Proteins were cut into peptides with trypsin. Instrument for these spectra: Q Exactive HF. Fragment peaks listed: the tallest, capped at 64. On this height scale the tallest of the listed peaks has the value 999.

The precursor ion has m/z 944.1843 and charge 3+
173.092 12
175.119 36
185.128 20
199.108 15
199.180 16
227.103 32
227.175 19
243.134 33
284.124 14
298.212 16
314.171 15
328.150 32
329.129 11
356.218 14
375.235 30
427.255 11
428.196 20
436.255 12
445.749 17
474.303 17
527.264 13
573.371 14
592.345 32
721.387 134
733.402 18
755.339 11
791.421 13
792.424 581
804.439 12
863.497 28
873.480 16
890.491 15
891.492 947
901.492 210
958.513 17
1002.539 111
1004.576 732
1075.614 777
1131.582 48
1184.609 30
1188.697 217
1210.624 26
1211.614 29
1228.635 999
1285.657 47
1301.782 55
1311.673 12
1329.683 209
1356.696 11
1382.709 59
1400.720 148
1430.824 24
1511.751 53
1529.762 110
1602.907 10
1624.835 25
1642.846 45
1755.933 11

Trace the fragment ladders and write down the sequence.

The precursor ion at m/z 944.1843 carries charge 3+, so its neutral mass is 2829.531 Da.

We read the y series from the C-terminus, starting from water plus a proton (19.018):
y1 175.119: +156.101 = R
y3 375.235: +200.116 = a gap that could be L/I + S, or T + V
y4 474.303: +99.068 = V
y5 573.371: +99.068 = V
y6 733.402: +160.031 = C(+57.02)
y7 804.439: +71.037 = A
y8 901.492: +97.053 = P
y9 1002.539: +101.047 = T
y10 1131.582: +129.043 = E
y11 1228.635: +97.053 = P
y12 1329.683: +101.048 = T
y13 1400.720: +71.037 = A
y14 1529.762: +129.042 = E
y15 1642.846: +113.084 = L/I
y16 1755.933: +113.087 = L/I
Beyond the last y ion, up to the whole peptide (MH+): 1074.61 = a gap, left open

Take a proton (1.007) as the start and read the b series from the N-terminus:
b1 436.255: +435.248 = M with the terminal +304.21
b? 592.345: +156.090 = a gap that could be R, or G + V
b? 721.387: +129.042 = E
b? 792.424: +71.037 = A
b? 891.492: +99.068 = V
b? 1004.576: +113.084 = L/I
b? 1075.614: +71.038 = A
b? 1188.697: +113.083 = L/I
b? 1301.782: +113.085 = L/I
b? 1430.824: +129.042 = E
b? 1602.907: +172.083 = a gap that could be A + T

Sequence with mass gaps: [TMTpro]-M[156.090]EAVLALLEATPETPAC[Carbamidomethyl]VV[200.116]R. L is written for L/I.

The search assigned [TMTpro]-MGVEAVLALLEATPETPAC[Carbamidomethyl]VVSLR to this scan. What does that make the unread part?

156.090 Da is GV, whose residues add up to 156.090.
200.116 Da is SL, whose residues add up to 200.116.
Its calculated mass is 2829.530 Da, and the precursor gives 2829.531.

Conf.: very strong
Peaks accounted for: 1228.635 [y11]; 891.492 [b6]; 1075.614 [b8]; 1004.576 [b7]; 792.424 [b5]; 1188.697 [b9]; 901.492 [y8]; 1329.683 [y12]; 1400.720 [y13]; 721.387 [b4]; 1002.539 [y9]; 1529.762 [y14]; 1382.709 [y13-H2O]; 1301.782 [b10]; 1511.751 [y14-H2O]; 1131.582 [y10]; 1642.846 [y15]; 175.119 [y1]; 243.134 [int(LE)]; 227.103 [int(PE)]; 592.345 [b3]; 328.150 [int(TPE)]; 375.235 [y3]; 1211.614 [y11-NH3]; 863.497 [a6]; 1210.624 [y11-H2O]; 1624.835 [y15-H2O]; 1430.824 [b11]; 185.128 [int(LA)]; 428.196 [int(PAC[Carbamidomethyl]V)]; 227.175 [int(LL)]; 733.402 [y6]; 474.303 [y4]; 873.480 [b6-H2O]; 199.180 [int(LL-CO)]; 298.212 [int(LAL)]; 199.108 [int(TP)]; 314.171 [int(LEA)]; 356.218 [int(LLE)]; 573.371 [y5]; 527.264 [int(PAC[Carbamidomethyl]VV)]; 1311.673 [y12-H2O]; 804.439 [y7]; 436.255 [b1]; 173.092 [int(AT)]; 329.129 [int(PAC[Carbamidomethyl])]; 1755.933 [y16]; 427.255 [int(ALLE)]; 1602.907 [b13]